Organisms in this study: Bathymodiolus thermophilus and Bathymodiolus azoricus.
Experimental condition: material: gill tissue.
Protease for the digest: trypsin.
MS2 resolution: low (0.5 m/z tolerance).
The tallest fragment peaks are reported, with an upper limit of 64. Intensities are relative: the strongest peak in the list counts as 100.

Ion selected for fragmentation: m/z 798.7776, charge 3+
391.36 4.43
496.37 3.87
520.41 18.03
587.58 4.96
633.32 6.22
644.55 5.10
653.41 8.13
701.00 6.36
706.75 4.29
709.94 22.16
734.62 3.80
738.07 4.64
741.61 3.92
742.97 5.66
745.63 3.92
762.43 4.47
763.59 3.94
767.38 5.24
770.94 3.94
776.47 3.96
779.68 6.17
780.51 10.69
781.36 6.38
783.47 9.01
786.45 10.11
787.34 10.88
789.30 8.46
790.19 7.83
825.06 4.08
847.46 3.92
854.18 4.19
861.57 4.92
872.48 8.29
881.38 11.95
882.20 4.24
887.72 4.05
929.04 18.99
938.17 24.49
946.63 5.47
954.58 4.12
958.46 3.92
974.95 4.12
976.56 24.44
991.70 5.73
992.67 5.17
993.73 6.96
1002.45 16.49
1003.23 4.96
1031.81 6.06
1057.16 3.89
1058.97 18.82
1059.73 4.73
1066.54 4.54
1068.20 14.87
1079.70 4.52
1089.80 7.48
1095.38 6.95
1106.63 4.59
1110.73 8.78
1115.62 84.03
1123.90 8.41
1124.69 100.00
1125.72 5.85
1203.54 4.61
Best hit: AHILEGLSVALSNIDDIIEMIK, probability 90%
PTMs: none | Chemical formula: C106H180N26O34S | Precursor error: +9.8 ppm | Explained intensity: 62% | Bond coverage: 14 of 21 | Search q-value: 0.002 | Precursor neutral mass: 2393.311 Da
Peak annotations:
y3	391.36
y4	520.41
y5	633.32
y7	861.57
y8	976.56
y9	1089.80
y13++	738.07
y14++	787.34
y16++	887.72
b7	734.62
b10	991.70
b13++	653.41
b14++	709.94
b16++	825.06
b17++	881.38
b18++	938.17
b19++	1002.45
b20++	1068.20
b21++	1124.69
b17-H2O++	872.48
b18-H2O++	929.04
b21-H2O++	1115.62